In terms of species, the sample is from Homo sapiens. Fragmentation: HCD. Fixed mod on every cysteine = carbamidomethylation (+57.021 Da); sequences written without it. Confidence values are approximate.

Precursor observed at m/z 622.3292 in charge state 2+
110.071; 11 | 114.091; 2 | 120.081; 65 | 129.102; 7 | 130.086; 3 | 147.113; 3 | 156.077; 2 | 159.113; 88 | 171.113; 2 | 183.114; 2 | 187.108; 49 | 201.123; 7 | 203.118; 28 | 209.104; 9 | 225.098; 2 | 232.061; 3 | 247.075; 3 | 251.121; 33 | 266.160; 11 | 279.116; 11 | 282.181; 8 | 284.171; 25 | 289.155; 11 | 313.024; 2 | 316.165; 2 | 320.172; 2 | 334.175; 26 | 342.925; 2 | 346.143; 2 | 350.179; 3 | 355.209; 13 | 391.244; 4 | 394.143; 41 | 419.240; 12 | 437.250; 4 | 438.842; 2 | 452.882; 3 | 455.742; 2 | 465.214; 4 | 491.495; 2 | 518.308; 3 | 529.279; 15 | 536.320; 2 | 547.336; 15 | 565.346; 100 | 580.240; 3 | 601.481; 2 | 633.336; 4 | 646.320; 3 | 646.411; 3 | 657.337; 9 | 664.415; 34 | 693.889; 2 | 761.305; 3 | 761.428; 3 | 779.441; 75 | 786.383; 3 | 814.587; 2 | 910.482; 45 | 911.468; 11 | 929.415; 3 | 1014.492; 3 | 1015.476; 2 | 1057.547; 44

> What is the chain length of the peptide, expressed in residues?
Peptide length = 11 residues.

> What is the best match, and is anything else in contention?
  SVFMDVPLAHK	high

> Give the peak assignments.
{"110.07": "imm H", "120.08": "imm F", "129.10": "y1-H2O", "130.09": "y1-NH3", "147.11": "y1", "159.11": "a2", "187.11": "b2", "209.10": "internal AH", "247.08": "internal MD", "251.12": "internal FM-CO", "266.16": "y2-H2O", "279.12": "internal FM", "282.18": "internal PLA", "284.17": "y2", "316.17": "b3-H2O", "334.18": "b3", "346.14": "internal MDV", "355.21": "y3", "394.14": "internal FMD", "419.24": "internal PLAH", "455.74": "y8++", "465.21": "b4", "529.28": "y9++", "565.35": "y5", "580.24": "b5", "664.42": "y6", "761.43": "y7-H2O", "779.44": "y7", "910.48": "y8", "1057.55": "y9"}